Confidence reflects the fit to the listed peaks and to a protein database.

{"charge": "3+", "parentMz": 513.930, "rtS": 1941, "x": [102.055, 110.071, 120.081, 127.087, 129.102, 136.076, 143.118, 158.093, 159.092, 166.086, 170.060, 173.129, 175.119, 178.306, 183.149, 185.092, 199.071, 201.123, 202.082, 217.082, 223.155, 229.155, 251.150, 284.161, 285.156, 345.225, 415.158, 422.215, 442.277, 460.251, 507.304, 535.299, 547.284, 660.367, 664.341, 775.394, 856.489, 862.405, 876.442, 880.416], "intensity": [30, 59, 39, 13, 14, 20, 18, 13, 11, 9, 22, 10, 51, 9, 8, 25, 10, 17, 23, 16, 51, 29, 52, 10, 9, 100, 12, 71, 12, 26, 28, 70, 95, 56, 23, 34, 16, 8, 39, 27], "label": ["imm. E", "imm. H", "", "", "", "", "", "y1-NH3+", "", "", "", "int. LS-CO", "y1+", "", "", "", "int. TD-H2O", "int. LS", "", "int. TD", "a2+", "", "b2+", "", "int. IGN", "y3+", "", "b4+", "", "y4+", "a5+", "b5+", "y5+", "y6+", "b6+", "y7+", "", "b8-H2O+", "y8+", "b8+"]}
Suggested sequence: HIGNLETDLSDGLR
Confidence in the match: 99%
Mods: none
Elemental formula: C64H106N20O24
Calculated mass: 1538.7689 Da
Explained intensity: 76%
Protein: Calponin-homology (CH) domain-containing protein (O3P69_012876, A0AAW0TUK1)
Location: 54-67
Protein's organism: Scylla paramamosain
Observed mass: 1538.768 Da

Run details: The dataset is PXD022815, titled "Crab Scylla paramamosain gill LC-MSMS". The sample was taken from Scylla paramamosain. For digestion, trypsin was used. Mass spectrometer: Orbitrap Fusion Lumos. Fragmentation method: HCD.